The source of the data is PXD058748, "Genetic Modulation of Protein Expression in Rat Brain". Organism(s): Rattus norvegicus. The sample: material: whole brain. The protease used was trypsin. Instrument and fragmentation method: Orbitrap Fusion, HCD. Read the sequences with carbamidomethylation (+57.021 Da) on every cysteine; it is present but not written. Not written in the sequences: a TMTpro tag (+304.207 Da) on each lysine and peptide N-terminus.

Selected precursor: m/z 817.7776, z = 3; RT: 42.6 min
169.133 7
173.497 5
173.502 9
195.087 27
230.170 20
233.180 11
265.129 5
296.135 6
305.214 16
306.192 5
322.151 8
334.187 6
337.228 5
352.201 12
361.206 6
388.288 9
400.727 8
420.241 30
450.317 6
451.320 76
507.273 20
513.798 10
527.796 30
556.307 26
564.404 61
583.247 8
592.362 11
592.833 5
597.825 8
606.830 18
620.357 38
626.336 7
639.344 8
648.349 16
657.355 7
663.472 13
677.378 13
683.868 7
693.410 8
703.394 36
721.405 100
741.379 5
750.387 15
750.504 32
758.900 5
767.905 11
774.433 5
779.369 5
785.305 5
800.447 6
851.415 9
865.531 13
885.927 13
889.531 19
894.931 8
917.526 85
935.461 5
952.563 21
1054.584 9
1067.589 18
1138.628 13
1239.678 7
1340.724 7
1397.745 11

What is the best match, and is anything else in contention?
DSLTPVHGTTADSDSVLK (confident, 99%)

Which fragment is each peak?
451.320,y1 +K
564.404,y2 +L
663.472,y3 +V
750.504,y4 +S
865.531,y5 +D
952.563,y6 +S
1067.589,y7 +D
1138.628,y8 +A
1239.678,y9 +T
1340.724,y10 +T
1397.745,y11 +G
767.905,y12(2+) +H
420.241,b1 +D
507.273,b2 +S
620.357,b3 +L
721.405,b4 +T
917.526,b6 +PV
1054.584,b7 +H
527.796,b7(2+)
556.307,b8(2+) +G
606.830,b9(2+) +T
657.355,b10(2+) +T
750.387,b12(2+) +AD
851.415,b14(2+) +SD
894.931,b15(2+) +S
758.900,y12-H2O(2+)
703.394,b4-H2O
800.447,b5-H2O
597.825,b9-H2O(2+)
648.349,b10-H2O(2+)
683.868,b11-H2O(2+)
741.379,b12-H2O(2+)
885.927,b15-H2O(2+)
935.461,b16-H2O(2+)
592.362,a3
693.410,a4
889.531,a6
195.087,int(HG)
296.135,int(HGT)
334.187,int(PVH)
305.214,intact tag

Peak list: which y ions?
y1, y2, y3, y4, y5, y6, y7, y8, y9, y10, y11 and y12.